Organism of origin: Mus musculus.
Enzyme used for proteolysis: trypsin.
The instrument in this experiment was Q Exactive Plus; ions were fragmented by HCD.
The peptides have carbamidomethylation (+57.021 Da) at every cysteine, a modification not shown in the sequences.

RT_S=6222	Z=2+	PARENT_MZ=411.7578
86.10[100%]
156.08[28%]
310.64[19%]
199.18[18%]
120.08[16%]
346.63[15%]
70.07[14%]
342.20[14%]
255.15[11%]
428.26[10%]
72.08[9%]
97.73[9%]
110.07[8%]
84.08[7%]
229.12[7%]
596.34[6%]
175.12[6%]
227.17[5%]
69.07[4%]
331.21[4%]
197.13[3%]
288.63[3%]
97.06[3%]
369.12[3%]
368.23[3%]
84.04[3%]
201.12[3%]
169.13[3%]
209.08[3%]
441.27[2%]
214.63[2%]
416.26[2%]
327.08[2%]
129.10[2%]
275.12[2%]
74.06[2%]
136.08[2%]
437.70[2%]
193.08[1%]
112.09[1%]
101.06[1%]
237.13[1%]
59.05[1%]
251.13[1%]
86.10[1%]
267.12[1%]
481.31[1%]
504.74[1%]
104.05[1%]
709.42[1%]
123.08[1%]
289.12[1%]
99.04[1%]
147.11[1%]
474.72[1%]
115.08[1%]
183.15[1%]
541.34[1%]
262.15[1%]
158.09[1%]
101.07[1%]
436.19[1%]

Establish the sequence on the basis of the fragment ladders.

The neutral mass calculated from the precursor m/z 411.7578 and charge 2+ is 821.501 Da.

y series, C-terminal end first, starting from the mass of water plus a proton (19.018):
y1 156.08: +137.06 = H
y2 255.15: +99.07 = V
y3 368.23: +113.08 = L/I
y4 481.31: +113.08 = L/I
y5 596.34: +115.03 = D
y6 709.42: +113.08 = L/I
Interval from the last y ion to the full peptide (MH+): 113.09 = L/I

b series, N-terminal residue first, counted from a proton (1.007):
b2 227.17: +226.16 = tentatively L/I + L/I
b3 342.20: +115.03 = D

Match: ILDLLVH, calculated mass 821.501 Da. These steps cannot tell L from I.

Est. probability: 0.95
Labelled peaks: immonium V = 72.08; immonium L/I = 86.10; immonium H = 110.07; y(1) = 156.08; a(2) = 199.18; int LD-CO = 201.12; b(2) = 227.17; int LD = 229.12; y(2)-H2O = 237.13; y(2) = 255.15; b(3) = 342.20; y(3) = 368.23; int DLLV = 441.27; y(4) = 481.31; y(5) = 596.34; y(6) = 709.42